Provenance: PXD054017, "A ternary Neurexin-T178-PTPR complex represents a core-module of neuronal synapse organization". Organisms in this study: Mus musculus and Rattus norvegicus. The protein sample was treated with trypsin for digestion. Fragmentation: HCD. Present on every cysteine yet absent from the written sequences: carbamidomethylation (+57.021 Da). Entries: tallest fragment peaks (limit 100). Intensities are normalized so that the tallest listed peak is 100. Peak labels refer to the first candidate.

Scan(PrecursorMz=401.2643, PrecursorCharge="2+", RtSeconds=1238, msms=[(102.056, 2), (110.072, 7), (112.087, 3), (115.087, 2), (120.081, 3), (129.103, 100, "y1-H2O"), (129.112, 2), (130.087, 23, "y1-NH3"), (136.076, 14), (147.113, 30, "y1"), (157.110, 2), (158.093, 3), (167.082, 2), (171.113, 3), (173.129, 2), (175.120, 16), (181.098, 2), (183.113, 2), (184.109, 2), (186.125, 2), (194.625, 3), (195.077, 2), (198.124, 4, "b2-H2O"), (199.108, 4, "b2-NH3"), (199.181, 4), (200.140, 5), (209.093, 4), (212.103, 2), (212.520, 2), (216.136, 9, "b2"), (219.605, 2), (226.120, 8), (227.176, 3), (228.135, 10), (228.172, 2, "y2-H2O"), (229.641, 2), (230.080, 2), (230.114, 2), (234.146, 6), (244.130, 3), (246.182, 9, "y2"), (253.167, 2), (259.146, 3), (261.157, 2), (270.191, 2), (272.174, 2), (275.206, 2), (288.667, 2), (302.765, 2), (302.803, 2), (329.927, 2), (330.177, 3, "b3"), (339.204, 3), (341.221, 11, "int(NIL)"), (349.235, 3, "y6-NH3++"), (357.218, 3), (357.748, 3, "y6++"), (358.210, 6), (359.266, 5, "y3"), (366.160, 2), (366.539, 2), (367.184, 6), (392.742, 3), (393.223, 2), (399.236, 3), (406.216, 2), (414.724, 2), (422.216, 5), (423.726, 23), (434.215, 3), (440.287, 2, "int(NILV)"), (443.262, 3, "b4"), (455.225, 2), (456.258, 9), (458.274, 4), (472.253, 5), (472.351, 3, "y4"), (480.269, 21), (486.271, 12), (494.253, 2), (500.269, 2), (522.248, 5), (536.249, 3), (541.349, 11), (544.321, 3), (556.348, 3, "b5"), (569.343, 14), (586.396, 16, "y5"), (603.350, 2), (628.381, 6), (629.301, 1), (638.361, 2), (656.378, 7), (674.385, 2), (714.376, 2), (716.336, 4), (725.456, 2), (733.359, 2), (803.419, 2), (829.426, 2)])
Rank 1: SKNILVK (99%)
Elemental formula: C36H68N10O10 | Calculated mass: 800.5120 Da | Precursor error: +2.6 ppm | Intensity explained: 41% | Bonds covered: 6 of 6 | Order not shown by the fragments: none